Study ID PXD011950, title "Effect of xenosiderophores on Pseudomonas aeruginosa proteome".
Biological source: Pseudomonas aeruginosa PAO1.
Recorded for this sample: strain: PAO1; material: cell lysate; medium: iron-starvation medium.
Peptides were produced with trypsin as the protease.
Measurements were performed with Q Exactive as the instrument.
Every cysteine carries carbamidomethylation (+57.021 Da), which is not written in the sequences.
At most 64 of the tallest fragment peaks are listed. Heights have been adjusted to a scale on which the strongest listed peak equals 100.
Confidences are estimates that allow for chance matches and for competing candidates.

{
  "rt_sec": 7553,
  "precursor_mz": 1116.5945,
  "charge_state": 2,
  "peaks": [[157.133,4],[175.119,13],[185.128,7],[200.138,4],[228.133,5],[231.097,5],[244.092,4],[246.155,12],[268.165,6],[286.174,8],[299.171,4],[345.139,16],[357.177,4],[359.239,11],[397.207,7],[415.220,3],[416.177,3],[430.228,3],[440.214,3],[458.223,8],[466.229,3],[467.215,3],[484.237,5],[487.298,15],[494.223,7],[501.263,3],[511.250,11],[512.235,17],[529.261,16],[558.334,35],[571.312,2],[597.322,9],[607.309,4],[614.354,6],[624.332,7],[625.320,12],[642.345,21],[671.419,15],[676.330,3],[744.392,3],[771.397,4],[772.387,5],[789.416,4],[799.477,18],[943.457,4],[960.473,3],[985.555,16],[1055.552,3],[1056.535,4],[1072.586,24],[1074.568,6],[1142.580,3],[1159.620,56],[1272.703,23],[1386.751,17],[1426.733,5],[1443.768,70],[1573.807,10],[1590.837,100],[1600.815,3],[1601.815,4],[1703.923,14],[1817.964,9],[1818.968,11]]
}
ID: ALTENIFGNLSSWQIAQLAR
Match confidence: very strong, 99%
Mods: none
Monoisotopic mass: 2231.1699 Da
Intensity explained: 92%
Bond coverage: 18 of 19
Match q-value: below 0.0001
Organism: Pseudomonas aeruginosa
Labelled peaks:
m/z 157.133: a2+
m/z 175.119: y1+
m/z 185.128: b2+
m/z 200.138: internal-NI-CO
m/z 228.133: internal-NI
m/z 231.097: internal-TE
m/z 244.092: internal-EN
m/z 246.155: y2+
m/z 268.165: b3-H2O+
m/z 286.174: b3+
m/z 345.139: internal-TEN
m/z 357.177: internal-ENI
m/z 359.239: y3+
m/z 397.207: b4-H2O+
m/z 415.220: b4+
m/z 458.223: internal-LTEN
m/z 487.298: y4+
m/z 501.263: a5+
m/z 511.250: b5-H2O+
m/z 512.235: b5-NH3+
m/z 529.261: b5+
m/z 558.334: y5+
m/z 571.312: y10-H2O++
m/z 614.354: a6+
m/z 624.332: b6-H2O+
m/z 625.320: b6-NH3+
m/z 642.345: b6+
m/z 671.419: y6+
m/z 771.397: b7-H2O+
m/z 772.387: b7-NH3+
m/z 789.416: b7+
m/z 799.477: y7+
m/z 943.457: b9-NH3+
m/z 960.473: b9+
m/z 985.555: y8+
m/z 1055.552: b10-H2O+
m/z 1056.535: b10-NH3+
m/z 1072.586: y9+
m/z 1142.580: b11-H2O+
m/z 1159.620: y10+
m/z 1272.703: y11+
m/z 1386.751: y12+
m/z 1426.733: y13-NH3+
m/z 1443.768: y13+
m/z 1573.807: y14-NH3+
m/z 1590.837: y14+
m/z 1703.923: y15+
m/z 1817.964: y16+
m/z 1818.968: y16+ isotope